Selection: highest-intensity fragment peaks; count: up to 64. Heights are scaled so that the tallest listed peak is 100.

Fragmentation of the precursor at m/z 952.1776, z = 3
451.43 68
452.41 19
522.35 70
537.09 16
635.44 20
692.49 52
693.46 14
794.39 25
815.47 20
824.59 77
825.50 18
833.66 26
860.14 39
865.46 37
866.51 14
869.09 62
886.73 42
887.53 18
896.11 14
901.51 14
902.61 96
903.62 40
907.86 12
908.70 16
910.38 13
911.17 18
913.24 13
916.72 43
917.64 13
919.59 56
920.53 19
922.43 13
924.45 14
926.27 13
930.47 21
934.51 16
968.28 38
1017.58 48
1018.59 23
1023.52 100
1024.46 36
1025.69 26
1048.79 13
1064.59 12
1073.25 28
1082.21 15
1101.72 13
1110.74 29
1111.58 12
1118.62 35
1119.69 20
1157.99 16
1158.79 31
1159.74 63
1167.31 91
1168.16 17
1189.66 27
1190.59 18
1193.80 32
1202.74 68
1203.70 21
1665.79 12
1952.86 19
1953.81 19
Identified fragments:
ion	m/z
y1	451.43
y2	522.35
y3	635.44
y4	692.49
y6	902.61
y7	1017.58
y8	1118.62
y9	1189.66
y13^2	824.59
y15^2	916.72
b5	794.39
b6	865.46
b7	922.43
b8	1023.52
b14	1665.79
b14^2	833.66
b15^2	869.09
b16^2	919.59
b17	1952.86
b19^2	1082.21
b20^2	1110.74
b21^2	1167.31
b22^2	1202.74
y13-H2O^2	815.47
b15-H2O^2	860.14
b16-H2O^2	910.38
b19-H2O^2	1073.25
b21-H2O^2	1157.99
b22-H2O^2	1193.80
b20-H2O^2 or y8-NH3	1101.72
y1 isotope	452.41
y4 isotope	693.46
b6 isotope	866.51
y6 isotope	903.62
y7 isotope	1018.59
b8 isotope	1024.46
y8 isotope	1119.69
y9 isotope	1190.59
b17 isotope	1953.81
ID: [TMTpro]-DSSSLAGTPSDETLATDPLGLAK[TMTpro], 0.99
Modified residues: a TMTpro tag on the N-terminus and a TMTpro tag on K23
Molecular formula: C110[13C]14H206N26[15N]4O45
Monoisotopic mass: 2853.5104 Da
Bonds covered: 13 of 22
Species: Homo sapiens
Order taken from the database: D1-L5, P9-S10, D11-L14, P18-L19

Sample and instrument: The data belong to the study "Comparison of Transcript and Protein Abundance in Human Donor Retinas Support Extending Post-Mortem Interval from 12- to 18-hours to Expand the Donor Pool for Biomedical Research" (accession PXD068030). Origin (species): Homo sapiens. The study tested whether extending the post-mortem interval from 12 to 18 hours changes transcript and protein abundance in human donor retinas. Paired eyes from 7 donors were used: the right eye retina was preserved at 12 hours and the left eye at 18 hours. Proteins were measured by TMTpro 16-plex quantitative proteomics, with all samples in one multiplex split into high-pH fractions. Conditions of this sample: material: retina (macular punch inferior to fovea); mixed in multiplex: post-mortem interval 12 h and 18 h, 7 donors; fraction: high pH fraction 22% acetonitrile. enzyme=trypsin. Acquisition: CID on Orbitrap Eclipse. Fragment tolerance: 0.5 m/z.